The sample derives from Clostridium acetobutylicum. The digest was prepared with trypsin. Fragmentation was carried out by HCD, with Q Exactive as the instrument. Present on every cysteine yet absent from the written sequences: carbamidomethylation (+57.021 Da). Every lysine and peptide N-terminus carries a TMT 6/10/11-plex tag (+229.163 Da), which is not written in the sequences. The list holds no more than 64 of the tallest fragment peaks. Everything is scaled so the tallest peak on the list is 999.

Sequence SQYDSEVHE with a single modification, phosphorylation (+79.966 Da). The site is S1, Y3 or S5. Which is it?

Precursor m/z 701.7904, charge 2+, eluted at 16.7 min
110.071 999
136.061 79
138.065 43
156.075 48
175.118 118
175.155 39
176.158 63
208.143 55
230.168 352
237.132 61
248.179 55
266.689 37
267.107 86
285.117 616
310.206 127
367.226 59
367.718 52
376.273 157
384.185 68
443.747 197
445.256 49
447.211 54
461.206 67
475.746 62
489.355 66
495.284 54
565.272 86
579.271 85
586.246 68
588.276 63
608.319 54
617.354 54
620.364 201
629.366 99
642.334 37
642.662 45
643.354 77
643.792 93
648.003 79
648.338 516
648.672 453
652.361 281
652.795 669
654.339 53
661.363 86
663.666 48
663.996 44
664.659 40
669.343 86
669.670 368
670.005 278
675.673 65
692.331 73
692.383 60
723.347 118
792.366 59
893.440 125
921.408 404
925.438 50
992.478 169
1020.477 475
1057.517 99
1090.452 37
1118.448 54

The peptide is SQYDS[+79.9663]EVHE, with the modification on S5. S5 accounts for b3 at 608.319 and b4 at 723.347, which Y3 cannot do. The fragment evidence, b2 at 445.256, b3 at 608.319 and b4 at 723.347, agrees with S5 but not with S1.

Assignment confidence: 99%
Fragment annotation: 285.117 (y2), 384.185 (y3), 445.256 (b2), 608.319 (b3), 723.347 (b4), 1118.448 (b7), 267.107 (y2-H2O), 792.366 (b5-H3PO4), 921.408 (b6-H3PO4), 1020.477 (b7-H3PO4), 579.271 (b8-H3PO4 2+), 1090.452 (a7), 652.795 (prec-H3PO4 2+), 110.071 (immonium H), 230.168 (intact tag)